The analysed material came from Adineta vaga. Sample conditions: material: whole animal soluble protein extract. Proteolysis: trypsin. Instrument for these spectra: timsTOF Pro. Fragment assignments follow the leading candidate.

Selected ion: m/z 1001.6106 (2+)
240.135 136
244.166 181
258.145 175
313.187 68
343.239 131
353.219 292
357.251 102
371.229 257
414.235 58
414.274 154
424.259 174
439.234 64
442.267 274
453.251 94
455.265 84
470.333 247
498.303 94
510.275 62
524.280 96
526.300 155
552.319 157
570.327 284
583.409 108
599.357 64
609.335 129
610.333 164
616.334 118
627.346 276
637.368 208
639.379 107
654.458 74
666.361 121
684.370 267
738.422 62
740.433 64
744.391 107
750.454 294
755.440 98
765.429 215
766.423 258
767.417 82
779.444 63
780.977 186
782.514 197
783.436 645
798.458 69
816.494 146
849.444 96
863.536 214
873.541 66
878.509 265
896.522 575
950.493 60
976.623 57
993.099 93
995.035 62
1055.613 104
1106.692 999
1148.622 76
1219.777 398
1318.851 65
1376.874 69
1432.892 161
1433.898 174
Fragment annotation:
- y2, 244.166
- y3, 357.251
- y4, 470.333
- y6, 654.458
- y7, 782.514
- y10, 1106.692
- y11, 1219.777
- y12, 1318.851
- y14, 1432.892
- y15^2, 780.977
- y16^2, 816.494
- b3, 258.145
- b4, 371.229
- b5, 442.267
- b6, 570.327
- b7, 627.346
- b8, 684.370
- b9, 783.436
- b10, 896.522
- b3-H2O, 240.135
- b4-H2O, 353.219
- b5-H2O, 424.259
- b6-H2O, 552.319
- b7-H2O, 609.335
- b8-H2O, 666.361
- b9-H2O, 765.429
- b10-H2O, 878.509
- a5, 414.274
- a9, 755.440
- prec-NH3^2, 993.099
- internal IAQ, 313.187
- internal TIAQ, 414.235
- internal PNIQA, 524.280
- internal PNIQAI, 637.368
- y14 isotope, 1433.898
Best candidate: GVTIAQGGVLPNIQAILLPK (99%)
Modified residues: none | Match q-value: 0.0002 | Neutral mass: 2001.207 Da | Cleavage: one end was not made by the enzyme | Order not fixed by the main ion series: G1-T3, P11-I13, A15-I16, P19-K20